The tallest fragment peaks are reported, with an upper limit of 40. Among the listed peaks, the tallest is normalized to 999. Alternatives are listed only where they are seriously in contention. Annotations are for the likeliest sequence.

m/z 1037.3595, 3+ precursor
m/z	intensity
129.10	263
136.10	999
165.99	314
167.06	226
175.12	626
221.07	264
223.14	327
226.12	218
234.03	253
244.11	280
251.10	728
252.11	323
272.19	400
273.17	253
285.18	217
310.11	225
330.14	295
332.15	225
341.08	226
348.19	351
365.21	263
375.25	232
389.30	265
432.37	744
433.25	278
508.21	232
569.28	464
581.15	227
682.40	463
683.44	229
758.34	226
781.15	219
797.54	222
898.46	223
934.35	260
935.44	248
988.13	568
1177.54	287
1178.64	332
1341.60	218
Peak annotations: no ion series assigned
Proposed peptides: no confident match
Measured neutral mass: 3109.057 Da

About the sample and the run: Organism: Mus musculus. The mass spectrometer was Orbitrap Fusion Lumos. Fragment m/z values are accurate only to about 0.5.